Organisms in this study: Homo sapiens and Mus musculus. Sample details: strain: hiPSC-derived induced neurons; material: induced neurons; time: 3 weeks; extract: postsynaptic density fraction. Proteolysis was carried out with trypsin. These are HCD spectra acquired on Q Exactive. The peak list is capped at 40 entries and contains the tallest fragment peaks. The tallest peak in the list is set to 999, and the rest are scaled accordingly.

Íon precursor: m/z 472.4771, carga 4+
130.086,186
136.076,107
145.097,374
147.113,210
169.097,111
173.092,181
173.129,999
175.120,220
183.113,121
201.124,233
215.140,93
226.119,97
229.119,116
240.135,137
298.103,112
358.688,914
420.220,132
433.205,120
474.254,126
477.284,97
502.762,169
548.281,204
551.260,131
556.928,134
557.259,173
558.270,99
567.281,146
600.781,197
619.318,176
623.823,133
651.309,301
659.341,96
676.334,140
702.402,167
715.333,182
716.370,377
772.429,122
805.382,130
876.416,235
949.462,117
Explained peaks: y1 +K = 147.113; y4 +AMK = 477.284; y6 +PQ = 702.402; y8 +SC[Carbamidomethyl] = 949.462; y11^2 +GGH = 600.781; y12^2 +T = 651.309; y14^2 +GA = 715.333; b2 +SL = 201.124; y1-NH3 = 130.086; b2-H2O = 183.113; a2 = 173.129
First choice: SLQEGATGGHSC[Carbamidomethyl]PQAMKK
How sure: highly likely
Not ruled out: none
Modifications: carbamidomethylation on C12 | Precursor mass error: +1.0 ppm | Intensity explained: 35% | Backbone bonds with an ion: 8 of 17 | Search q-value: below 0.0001 | Protein: ALK tyrosine kinase receptor (ALK, Q9UM73) | Measured neutral mass: 1885.879 Da | Residues the ladder does not order: S1-L2, Q3-E4, G5-A6, G8-H10, S11-C12, P13-Q14, A15-K17